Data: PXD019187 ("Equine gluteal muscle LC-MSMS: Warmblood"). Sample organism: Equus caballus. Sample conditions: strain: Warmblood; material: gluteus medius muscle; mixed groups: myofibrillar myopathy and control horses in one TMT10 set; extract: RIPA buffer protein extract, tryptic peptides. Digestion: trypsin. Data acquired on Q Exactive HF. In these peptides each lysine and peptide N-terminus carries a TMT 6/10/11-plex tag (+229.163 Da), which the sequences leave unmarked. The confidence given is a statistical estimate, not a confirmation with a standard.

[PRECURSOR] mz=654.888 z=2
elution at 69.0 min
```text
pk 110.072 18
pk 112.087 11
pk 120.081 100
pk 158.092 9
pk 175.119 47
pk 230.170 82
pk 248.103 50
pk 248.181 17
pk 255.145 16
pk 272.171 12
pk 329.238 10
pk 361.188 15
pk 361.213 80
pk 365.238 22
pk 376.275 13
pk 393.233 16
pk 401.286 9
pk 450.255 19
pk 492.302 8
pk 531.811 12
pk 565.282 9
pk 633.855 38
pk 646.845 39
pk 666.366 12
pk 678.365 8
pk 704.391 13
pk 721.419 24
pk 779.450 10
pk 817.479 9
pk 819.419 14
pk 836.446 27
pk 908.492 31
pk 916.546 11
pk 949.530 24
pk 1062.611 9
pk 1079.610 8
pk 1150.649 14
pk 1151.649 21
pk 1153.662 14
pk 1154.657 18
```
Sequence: YVSSLEILR
Match probability: 99%
Lower-ranked matches: none close
Elemental formula: C57[13C]4H102N13[15N]O17 | Calculated mass: 1307.7652 Da | Matched intensity: 30% | Cleavages seen: 6 of 8 | Source protein: Titin (TTN, A0A5F5PKC5) | Neutral mass: 1307.761 Da | Order taken from the database: none
Marked peaks:
```text
pk 110.072 18 <unassigned>
pk 112.087 11 <R-NH3 immonium>
pk 120.081 100 <unassigned>
pk 158.092 9 <y1-NH3>
pk 175.119 47 <y1>
pk 230.170 82 <cleaved tag>
pk 248.103 50 <unassigned>
pk 248.181 17 <unassigned>
pk 255.145 16 <unassigned>
pk 272.171 12 <unassigned>
pk 329.238 10 <unassigned>
pk 361.188 15 <unassigned>
pk 361.213 80 <unassigned>
pk 365.238 22 <a1>
pk 376.275 13 <unassigned>
pk 393.233 16 <b1>
pk 401.286 9 <y3>
pk 450.255 19 <unassigned>
pk 492.302 8 <b2>
pk 531.811 12 <unassigned>
pk 565.282 9 <unassigned>
pk 633.855 38 <unassigned>
pk 646.845 39 <unassigned>
pk 666.366 12 <b4>
pk 678.365 8 <unassigned>
pk 704.391 13 <unassigned>
pk 721.419 24 <unassigned>
pk 779.450 10 <b5>
pk 817.479 9 <y7>
pk 819.419 14 <unassigned>
pk 836.446 27 <unassigned>
pk 908.492 31 <b6>
pk 916.546 11 <y8>
pk 949.530 24 <unassigned>
pk 1062.611 9 <unassigned>
pk 1079.610 8 <unassigned>
pk 1150.649 14 <unassigned>
pk 1151.649 21 <unassigned>
pk 1153.662 14 <unassigned>
pk 1154.657 18 <unassigned>
```